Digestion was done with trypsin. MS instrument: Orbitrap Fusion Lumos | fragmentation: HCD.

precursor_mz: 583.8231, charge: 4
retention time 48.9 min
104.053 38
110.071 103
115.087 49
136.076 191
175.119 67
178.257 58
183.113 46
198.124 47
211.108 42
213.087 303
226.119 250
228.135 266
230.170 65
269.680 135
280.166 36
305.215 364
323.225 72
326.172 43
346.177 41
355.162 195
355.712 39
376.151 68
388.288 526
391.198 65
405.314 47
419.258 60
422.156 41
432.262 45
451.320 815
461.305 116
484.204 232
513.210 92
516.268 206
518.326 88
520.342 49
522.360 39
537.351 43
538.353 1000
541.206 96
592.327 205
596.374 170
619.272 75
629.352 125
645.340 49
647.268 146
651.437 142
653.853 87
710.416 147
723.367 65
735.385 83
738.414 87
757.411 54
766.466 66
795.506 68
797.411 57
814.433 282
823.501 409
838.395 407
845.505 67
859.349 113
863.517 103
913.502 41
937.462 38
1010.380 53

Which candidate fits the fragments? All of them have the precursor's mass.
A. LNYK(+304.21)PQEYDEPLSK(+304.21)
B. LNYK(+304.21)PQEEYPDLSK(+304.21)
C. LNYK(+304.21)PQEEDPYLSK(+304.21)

Option B. Totals of matched b and y ions: 7 for A, 12 for B and 8 for C.

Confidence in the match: very strong, 99%
Peak annotations: y1 at 451.320, y2 at 538.353, y2²⁺ at 269.680, y3 at 651.437, y4 at 766.466, y5 at 863.517, y5²⁺ at 432.262, b2 at 228.135, b3 at 391.198, b4 at 823.501, b8²⁺ at 653.853, b9²⁺ at 735.385, y2-H2O at 520.342, y5-H2O at 845.505, b2-NH3 at 211.108, b8-NH3²⁺ at 645.340, a4 at 795.506, internal PDL at 326.172, internal PQE at 355.162, internal YPD at 376.151, internal EEY at 422.156, internal PQEE at 484.204, internal PQEEY at 647.268, internal NYK(+304.21) at 710.416, Imm-Y at 136.076, tag ion at 305.215